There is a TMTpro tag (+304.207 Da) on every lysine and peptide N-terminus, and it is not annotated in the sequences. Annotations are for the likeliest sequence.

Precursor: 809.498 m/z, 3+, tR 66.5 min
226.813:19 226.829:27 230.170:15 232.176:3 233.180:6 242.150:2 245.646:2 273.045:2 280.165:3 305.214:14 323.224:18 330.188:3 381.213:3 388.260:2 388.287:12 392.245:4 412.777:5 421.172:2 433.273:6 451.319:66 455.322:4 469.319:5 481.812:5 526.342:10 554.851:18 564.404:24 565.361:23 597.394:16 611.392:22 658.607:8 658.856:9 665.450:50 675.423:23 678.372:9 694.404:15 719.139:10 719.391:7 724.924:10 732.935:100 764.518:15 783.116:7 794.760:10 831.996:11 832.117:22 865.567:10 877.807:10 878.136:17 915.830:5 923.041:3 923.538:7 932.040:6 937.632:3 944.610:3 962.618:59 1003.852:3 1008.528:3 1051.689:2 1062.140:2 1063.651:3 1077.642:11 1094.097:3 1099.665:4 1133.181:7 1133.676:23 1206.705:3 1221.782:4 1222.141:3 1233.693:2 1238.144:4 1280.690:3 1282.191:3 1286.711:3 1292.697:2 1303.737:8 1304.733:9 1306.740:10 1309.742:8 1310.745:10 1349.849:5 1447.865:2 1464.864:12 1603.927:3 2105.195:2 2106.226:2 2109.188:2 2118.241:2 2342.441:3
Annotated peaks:
* 451.319 = y1+ +K
* 564.404 = y2+ +L
* 665.450 = y3+ +T
* 764.518 = y4+ +V
* 865.567 = y5+ +T
* 962.618 = y6+ +P
* 481.812 = y6++
* 1077.642 = y7+ +D
* 392.245 = b1+ +S
* 412.777 = b2++ +K
* 937.632 = b3+ +I
* 469.319 = b3++
* 526.342 = b4++ +N
* 554.851 = b5++ +G
* 1221.782 = b6+ +L
* 611.392 = b6++
* 1349.849 = b7+ +Q
* 675.423 = b7++
* 1464.864 = b8+ +D
* 732.935 = b8++
* 932.040 = b12++
* 944.610 = y6-H2O+
* 923.041 = b12-H2O++
* 923.538 = b12-NH3++
* 242.150 = int LQ
* 305.214 = intact tag
Leading candidate: SKINGLQDPTVTLK, 99%
Formula: C90[13C]21H191N21[15N]6O31
Calculated monoisotopic mass: 2425.4726 Da
Intensity explained: 52%
Backbone bonds with an ion: 13 of 13
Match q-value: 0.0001
From protein: Uncharacterized protein (Bd0674, Q6MQ13)
Protein positions: 94-107
Precursor neutral mass: 2425.472 Da
Residues whose order the peaks leave open: none

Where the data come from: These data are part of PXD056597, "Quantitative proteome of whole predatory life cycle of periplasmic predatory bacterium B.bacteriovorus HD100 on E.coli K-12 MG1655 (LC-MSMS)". The origin of the sample is Bdellovibrio bacteriovorus HD100. Sample conditions: strain: HD100 and K-12 MG1655; material: cell pellet; genotype: wild type; medium: Ca/HEPES buffer. The digesting enzyme was trypsin. Spectra from Orbitrap Fusion Lumos.